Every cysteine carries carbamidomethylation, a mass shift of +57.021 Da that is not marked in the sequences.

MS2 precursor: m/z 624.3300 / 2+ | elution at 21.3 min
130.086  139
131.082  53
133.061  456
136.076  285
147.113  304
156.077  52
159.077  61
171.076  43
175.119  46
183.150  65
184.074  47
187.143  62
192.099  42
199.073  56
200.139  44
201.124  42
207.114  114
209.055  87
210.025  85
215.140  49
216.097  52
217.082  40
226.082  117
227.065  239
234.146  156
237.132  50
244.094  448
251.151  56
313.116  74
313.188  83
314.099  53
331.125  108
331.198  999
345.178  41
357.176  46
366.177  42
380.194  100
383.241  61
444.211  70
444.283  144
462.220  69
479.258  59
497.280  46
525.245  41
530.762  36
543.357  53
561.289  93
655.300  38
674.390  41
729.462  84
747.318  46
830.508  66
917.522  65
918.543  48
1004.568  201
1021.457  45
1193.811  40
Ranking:
  DQSSTSVVIPSK - firm
Elemental formula: C52H90N14O21; Precursor error: +4.0 ppm; Cleavages seen: 9 of 11; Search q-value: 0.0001; Neutral mass: 1246.645 Da; Residues whose order the peaks leave open: D1-Q2, S6-V7
Peak assignments:
331.198,y3
244.094,b2
147.113,y1
227.065,b2-NH3
1004.568,y10
234.146,y2
444.283,y4
130.086,y1-NH3
226.082,b2-H2O
331.125,b3
729.462,y7
313.188,y3-H2O
313.116,b3-H2O
830.508,y8
917.522,y9
314.099,b3-NH3
543.357,y5
216.097,a2

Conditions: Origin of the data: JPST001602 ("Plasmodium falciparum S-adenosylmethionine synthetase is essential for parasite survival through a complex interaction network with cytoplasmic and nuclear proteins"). Experimental condition: organism: Plasmodium falciparum; strain: NF54; extract: streptavidin pull-down of biotinylated proteins; method: nanoLC-MS/MS Orbitrap Exploris 480 DDA positive mode. Digestion: trypsin. Fragmentation: HCD.